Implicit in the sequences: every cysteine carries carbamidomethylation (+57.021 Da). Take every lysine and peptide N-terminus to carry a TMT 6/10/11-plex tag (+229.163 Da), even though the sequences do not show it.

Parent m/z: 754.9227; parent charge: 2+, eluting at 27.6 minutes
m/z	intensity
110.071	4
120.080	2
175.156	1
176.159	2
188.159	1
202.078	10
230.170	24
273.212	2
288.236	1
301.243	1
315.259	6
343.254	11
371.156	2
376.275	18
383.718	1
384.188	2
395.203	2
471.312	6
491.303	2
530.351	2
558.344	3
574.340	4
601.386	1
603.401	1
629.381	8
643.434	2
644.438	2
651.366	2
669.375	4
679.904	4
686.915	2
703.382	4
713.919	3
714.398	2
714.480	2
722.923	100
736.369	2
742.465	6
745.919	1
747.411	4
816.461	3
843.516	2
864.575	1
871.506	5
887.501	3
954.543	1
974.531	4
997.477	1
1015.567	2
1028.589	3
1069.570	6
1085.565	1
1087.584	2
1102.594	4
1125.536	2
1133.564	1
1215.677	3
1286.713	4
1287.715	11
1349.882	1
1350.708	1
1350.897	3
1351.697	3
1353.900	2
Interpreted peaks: 376.275 (y1), 491.303 (y2), 343.254 (b1), 471.312 (b2), 558.344 (b3), 629.381 (b4), 742.465 (b5), 871.506 (b6), 1133.564 (b8), 574.340 (y3-CH4SO), 703.382 (y4-CH4SO), 816.461 (y5-CH4SO), 887.501 (y6-CH4SO), 974.531 (y7-CH4SO), 1102.594 (y8-CH4SO), 954.543 (b7-CH4SO), 1069.570 (b8-CH4SO), 315.259 (a1), 530.351 (a3), 601.386 (a4), 843.516 (a6), 722.923 (precursor-CH4SO++), 745.919 (precursor-H2O++), 230.170 (whole tag)
Putative peptide: LQSAIEM[Oxidation]DK
Match confidence: secure
PTMs: oxidation on M7 | Observed mass: 1507.831 Da | Stretches of unproven order: none

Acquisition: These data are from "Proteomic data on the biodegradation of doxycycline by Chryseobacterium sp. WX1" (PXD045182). This sample is of Chryseobacterium sp. P567 origin. Sample conditions: strain: WX1; material: cells; time: 24 h; medium: doxycycline degradation medium. Proteolytic enzyme: trypsin. Spectra from Orbitrap Exploris 480, fragmentation method HCD.